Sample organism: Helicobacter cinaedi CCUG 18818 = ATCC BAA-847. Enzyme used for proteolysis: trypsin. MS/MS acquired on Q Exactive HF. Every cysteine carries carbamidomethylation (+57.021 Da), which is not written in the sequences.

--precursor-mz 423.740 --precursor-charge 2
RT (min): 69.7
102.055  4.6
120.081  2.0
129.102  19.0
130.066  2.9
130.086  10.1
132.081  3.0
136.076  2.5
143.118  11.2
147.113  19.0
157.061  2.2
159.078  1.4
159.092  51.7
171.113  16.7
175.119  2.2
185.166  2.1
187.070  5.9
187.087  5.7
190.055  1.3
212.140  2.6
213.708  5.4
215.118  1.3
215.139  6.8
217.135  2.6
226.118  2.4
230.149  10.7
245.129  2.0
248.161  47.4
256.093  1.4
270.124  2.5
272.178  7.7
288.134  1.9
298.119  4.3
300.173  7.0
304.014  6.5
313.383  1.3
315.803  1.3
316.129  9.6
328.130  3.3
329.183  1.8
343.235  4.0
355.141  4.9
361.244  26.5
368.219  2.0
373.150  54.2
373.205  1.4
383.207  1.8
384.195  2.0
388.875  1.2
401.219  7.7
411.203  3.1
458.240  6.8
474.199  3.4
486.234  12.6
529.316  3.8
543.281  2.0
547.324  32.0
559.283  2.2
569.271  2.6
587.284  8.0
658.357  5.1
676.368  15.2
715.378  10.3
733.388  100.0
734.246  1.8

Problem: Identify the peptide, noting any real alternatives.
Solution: {"LGEWLTK": "very high, 99%"}

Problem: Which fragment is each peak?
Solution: y1 147.113; y2 248.161; y3 361.244; y4 547.324; y5 676.368; y6 733.388; b2 171.113; b4 486.234; y1-H2O 129.102; y1-NH3 130.086; y2-H2O 230.149; y3-H2O 343.235; y4-H2O 529.316; y5-H2O 658.357; y6-H2O 715.378; a2 143.118; a4 458.240; int(GE-CO) 159.078; int(GE) 187.070; int(LT) 215.139; int(WL-CO) 272.178; int(EW-CO) 288.134; int(EW-H2O) 298.119; int(WL) 300.173; int(EW) 316.129; int(GEW-H2O) 355.141; int(GEW) 373.150; int(WLT-H2O) 383.207; int(WLT) 401.219; Imm-E 102.055; Imm-W 159.092

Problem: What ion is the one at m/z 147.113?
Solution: m/z 147.113 corresponds to y1, i.e. the last residue (K), charge 1+.

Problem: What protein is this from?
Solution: Membrane-bound hydrogenase 1 large subunit (hyaB, A0AAI8QGT9), residues 237 to 243.